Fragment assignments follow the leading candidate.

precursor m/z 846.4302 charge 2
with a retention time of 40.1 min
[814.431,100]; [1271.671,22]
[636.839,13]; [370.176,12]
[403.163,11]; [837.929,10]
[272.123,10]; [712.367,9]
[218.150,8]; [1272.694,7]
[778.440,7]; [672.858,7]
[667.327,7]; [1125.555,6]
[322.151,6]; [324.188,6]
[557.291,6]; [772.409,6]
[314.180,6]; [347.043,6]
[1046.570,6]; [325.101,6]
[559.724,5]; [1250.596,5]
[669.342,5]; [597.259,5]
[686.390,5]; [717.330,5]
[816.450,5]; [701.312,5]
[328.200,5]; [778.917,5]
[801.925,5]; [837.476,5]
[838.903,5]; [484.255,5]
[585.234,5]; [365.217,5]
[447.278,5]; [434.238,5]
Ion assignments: none made
Sequence: none found
Observed mass: 1690.846 Da

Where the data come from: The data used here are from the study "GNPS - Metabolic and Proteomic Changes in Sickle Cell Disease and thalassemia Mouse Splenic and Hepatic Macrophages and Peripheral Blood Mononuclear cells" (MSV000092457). Sample source (organism): Mus musculus. The study asks how macrophage metabolism and proteome are reprogrammed in two mouse models of beta-globin disorders: Berkeley sickle cell mice (Berk-ss) and beta-thalassemia mice (Hbbth3/+). Both are compared with background C57BL6/J mice. Spleen macrophages, liver macrophages and peripheral blood mononuclear cells were profiled by metabolomics and proteomics. Sample conditions: material: spleen macrophages; health: beta-thalassemia; genotype: Hbbth3/+ (heterozygous beta1/beta2 globin deletion). The peptides come from proteins digested with trypsin. The data come from timsTOF Pro 2.